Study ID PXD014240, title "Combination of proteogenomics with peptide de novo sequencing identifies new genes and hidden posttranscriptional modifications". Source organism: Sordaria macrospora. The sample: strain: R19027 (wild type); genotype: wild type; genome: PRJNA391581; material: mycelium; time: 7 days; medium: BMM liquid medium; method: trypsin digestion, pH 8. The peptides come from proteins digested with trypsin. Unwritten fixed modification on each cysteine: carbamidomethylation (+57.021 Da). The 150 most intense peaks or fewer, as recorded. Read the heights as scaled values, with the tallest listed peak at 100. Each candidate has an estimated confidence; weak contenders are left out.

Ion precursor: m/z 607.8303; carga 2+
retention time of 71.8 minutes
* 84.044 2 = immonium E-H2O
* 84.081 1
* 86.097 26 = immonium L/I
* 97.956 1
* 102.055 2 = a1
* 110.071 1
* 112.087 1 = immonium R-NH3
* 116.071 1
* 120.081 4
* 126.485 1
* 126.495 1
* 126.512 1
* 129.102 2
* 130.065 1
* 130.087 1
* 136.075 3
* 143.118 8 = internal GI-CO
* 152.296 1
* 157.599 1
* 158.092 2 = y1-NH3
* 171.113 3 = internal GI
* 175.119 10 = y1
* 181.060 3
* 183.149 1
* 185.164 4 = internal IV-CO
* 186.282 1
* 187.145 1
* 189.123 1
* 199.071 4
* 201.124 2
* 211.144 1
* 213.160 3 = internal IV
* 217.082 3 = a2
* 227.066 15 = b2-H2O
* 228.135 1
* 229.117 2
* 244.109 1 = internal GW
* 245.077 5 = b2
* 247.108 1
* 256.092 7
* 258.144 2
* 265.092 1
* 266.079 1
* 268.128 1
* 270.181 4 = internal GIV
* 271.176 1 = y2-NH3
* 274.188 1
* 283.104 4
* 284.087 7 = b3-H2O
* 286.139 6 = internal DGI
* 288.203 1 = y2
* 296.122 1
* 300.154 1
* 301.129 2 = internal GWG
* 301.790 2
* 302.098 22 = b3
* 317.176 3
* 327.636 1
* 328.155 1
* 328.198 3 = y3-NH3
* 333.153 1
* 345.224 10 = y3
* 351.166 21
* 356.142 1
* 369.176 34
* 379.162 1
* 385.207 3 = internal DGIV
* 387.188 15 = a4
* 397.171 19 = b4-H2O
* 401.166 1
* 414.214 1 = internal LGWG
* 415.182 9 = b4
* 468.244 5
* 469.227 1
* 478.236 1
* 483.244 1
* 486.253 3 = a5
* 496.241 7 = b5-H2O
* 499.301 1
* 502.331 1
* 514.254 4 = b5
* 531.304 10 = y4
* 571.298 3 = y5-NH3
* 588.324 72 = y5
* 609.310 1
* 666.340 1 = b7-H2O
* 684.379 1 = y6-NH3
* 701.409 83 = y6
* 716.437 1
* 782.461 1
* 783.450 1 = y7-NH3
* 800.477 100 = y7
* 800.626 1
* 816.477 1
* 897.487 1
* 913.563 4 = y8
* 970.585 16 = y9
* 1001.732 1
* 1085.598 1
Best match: EDGIVLGWGLR
Match probability: 99%
Mods: none; Chemical formula: C55H87N15O16; Calculated monoisotopic mass: 1213.6455 Da; Precursor error: +0.4 ppm; Share of listed intensity explained: 80%; Measured neutral mass: 1213.646 Da; Termini: one end was not made by the enzyme; Residues the ladder does not order: E1-D2